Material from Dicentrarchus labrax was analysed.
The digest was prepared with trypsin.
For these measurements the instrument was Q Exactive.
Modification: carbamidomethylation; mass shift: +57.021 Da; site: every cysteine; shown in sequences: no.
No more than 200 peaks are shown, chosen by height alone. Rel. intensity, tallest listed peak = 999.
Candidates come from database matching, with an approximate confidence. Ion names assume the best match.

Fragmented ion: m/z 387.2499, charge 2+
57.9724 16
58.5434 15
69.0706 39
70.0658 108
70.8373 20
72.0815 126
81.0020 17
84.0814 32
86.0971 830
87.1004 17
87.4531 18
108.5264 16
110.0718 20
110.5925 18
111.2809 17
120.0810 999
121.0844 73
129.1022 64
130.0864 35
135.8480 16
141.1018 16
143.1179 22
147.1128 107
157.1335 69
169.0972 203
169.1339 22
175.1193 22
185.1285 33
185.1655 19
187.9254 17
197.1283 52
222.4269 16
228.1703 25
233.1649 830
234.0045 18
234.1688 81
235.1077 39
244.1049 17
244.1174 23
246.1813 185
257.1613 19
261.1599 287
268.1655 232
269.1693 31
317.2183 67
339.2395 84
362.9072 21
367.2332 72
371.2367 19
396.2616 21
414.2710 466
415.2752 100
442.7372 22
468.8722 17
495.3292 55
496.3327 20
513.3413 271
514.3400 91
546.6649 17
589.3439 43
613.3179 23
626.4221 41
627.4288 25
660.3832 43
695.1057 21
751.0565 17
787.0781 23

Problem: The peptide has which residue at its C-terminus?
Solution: K (lysine).

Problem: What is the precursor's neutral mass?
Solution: Computed: 772.485 Da. Method: (m/z − 1.00728) × 2.

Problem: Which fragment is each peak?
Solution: y1 +K 147.1128 | y2 +V 246.1813 | y3 +A 317.2183 | y4 +P 414.2710 | y5 +V 513.3413 | y6 +I 626.4221 | b2 +FI 261.1599 | y1-18 129.1022 | y1-17 130.0864 | y2-18 228.1703 | y4-18 396.2616 | a2 233.1649 | internal-PA-28 141.1018 | internal-PA 169.0972 | internal-VP-28 169.1339 | internal-VP 197.1283 | internal-VPA 268.1655 | internal-VPAV 367.2332 | immonium P 70.0658 | immonium V 72.0815 | immonium K-17 84.0814 | immonium L/I 86.0971 | immonium F 120.0810 | immonium L/I+i 87.1004 | immonium F+i 121.0844 | a2+i 234.1688 | internal-VPA+i 269.1693 | y4+i 415.2752 | y5+i 514.3400 | y6+i 627.4288

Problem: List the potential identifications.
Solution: FIVPAVK [99%]